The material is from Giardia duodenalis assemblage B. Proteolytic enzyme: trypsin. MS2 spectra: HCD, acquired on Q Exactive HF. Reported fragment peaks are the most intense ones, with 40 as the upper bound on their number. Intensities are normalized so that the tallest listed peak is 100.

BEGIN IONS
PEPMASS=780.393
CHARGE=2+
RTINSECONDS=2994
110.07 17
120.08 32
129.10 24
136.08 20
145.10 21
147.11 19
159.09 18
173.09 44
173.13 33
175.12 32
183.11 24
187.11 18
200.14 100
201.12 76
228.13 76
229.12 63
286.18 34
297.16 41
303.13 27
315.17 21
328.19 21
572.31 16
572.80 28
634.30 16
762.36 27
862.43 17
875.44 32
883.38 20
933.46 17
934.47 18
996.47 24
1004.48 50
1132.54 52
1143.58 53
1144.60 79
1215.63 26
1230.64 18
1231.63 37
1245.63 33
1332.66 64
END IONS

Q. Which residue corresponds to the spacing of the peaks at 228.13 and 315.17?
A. Spacing 87.04 -> serine (S), residue mass 87.03.

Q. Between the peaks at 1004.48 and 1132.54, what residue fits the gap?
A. The difference is 128.06, which corresponds to glutamine (Q), residue mass 128.06.

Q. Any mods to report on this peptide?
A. No, there is none to report.

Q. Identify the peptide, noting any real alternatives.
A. NLSLQEINYYFR
Assignment confidence: 99%
Alternative assignments: none

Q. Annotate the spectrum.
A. y1 at 175.12; y5 at 762.36; y6 at 875.44; y7 at 1004.48; y8 at 1132.54; y9 at 1245.63; y10 at 1332.66; b2 at 228.13; b3 at 315.17; b3-H2O at 297.16; a2 at 200.14; internal LS-CO at 173.13; internal LS-H2O at 183.11; internal LS at 201.12; immonium F at 120.08; immonium Y at 136.08

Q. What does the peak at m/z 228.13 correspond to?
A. The peak at m/z 228.13 belongs to b2, i.e. the first 2 residues (NL), charge 1+.

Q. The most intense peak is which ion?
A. What appears at m/z 200.14 is a2, namely the first 2 residues (NL), charge 1+, minus CO.

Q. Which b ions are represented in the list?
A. b2 and b3.